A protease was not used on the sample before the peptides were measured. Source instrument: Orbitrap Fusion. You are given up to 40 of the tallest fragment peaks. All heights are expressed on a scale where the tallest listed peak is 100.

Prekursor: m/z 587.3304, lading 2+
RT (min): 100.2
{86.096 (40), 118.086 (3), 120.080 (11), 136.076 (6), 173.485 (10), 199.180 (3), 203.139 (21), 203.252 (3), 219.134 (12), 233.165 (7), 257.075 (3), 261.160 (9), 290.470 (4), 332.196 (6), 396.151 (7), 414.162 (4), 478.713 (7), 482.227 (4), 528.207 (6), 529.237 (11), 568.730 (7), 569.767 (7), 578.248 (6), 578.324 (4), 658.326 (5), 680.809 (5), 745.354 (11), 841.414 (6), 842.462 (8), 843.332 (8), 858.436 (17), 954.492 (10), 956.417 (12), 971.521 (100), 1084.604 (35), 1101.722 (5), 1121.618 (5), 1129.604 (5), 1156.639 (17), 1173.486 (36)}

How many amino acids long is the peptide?
11 amino acid residues.

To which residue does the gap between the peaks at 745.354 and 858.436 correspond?
A residue mass of 113.084, that of leucine or isoleucine (L/I), matches the observed gap of 113.082.

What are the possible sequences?
FLAPDNSLLLA (99%)

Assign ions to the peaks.
imm. L/I 86.10 | imm. F 120.08 | y2 203.14 | a2 233.17 | b2 261.16 | b3 332.20 | int PDNS 414.16 | parent-H2O++ 578.32 | b6 658.33 | b7 745.35 | b8-NH3 841.41 | y8 842.46 | b8 858.44 | b9-NH3 954.49 | b9 971.52 | b10 1084.60

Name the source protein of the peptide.
DENN domain-containing protein 3 (DENND3, A2RUS2), residues 547 to 557.

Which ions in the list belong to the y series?
y2 and y8.

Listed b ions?
b2, b3, b6, b7, b8, b9 and b10.